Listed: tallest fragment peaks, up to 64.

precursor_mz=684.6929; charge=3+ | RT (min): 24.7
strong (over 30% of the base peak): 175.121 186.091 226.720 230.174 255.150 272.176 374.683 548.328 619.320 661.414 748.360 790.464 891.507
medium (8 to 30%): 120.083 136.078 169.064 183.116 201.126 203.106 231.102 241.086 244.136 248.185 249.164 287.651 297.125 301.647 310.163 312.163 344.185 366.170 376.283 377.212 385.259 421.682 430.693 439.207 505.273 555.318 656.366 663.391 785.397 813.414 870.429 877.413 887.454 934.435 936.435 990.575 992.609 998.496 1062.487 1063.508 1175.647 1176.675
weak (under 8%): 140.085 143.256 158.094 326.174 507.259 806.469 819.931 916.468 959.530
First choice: [TMT6plex]-M[Oxidation]QNEEGQVTELYIPR
Estimated probability: 99%
Formula: C85[13C]4H143N22[15N]O30S | Calculated mass: 2051.0196 Da | Share of listed intensity explained: 65% | Bonds covered: 14 of 14 | Organism: Arabidopsis thaliana | Precursor neutral mass: 2051.057 Da | Residues the ladder does not order: none
Labelled peaks:
mz,ion
136.078,immonium Y
158.094,y1-17
175.121,y1
183.116,int. VT-18
186.091,int. GQ
201.126,int. VT
203.106,int. TE-28
230.174,intact tag
231.102,int. TE
255.150,y2-17
272.176,y2
326.174,int. TEL-18
344.185,int. TEL
377.212,b1
385.259,y3
505.273,b2
507.259,int. TELY
548.328,y4
555.318,b3-64
619.320,b3
661.414,y5
748.360,b4
790.464,y6
813.414,b5-64
870.429,b6-64
877.413,b5
891.507,y7
934.435,b6
990.575,y8
998.496,b7-64
1062.487,b7
1063.508,b7 iso1
1175.647,y10

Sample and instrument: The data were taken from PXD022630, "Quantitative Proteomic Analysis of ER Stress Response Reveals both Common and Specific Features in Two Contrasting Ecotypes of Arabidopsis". Organism(s): Arabidopsis thaliana. The digesting enzyme was trypsin. Spectra were acquired by HCD fragmentation; the instrument was Q Exactive.